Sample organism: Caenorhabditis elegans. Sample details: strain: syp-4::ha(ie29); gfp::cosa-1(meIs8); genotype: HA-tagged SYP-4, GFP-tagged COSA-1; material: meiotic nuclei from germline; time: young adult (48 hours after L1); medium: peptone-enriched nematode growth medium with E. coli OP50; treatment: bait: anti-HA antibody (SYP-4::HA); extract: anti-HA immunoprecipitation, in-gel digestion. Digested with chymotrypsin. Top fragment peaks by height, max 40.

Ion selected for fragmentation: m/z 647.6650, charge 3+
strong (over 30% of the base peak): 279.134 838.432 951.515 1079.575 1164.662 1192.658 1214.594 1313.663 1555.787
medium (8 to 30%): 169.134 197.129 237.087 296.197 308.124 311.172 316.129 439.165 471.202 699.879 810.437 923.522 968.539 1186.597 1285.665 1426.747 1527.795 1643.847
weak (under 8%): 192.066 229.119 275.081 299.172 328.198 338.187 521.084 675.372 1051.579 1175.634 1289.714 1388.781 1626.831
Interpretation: HRLGPNYIQLPVNC[Carbamidomethyl]PY
Confidence: likely, 80%
Close rivals: HRLGPNYLQIPVNC[Carbamidomethyl]PY (unlikely, 15%)
Precursor neutral mass: 1939.973 Da
Peak labels, taking the likeliest candidate:
PV-CO internal	169.134
PV internal	197.129
NC[Carbamidomethyl] internal	275.081
y2	279.134
PVN internal	311.172
b6^2+	338.187
y3	439.165
PVNC[Carbamidomethyl] internal	471.202
b6	675.372
a7	810.437
b7	838.432
a8	923.522
b8	951.515
a9	1051.579
b9	1079.575
a10	1164.662
b10-NH3	1175.634
b10	1192.658
b11	1289.714
b12	1388.781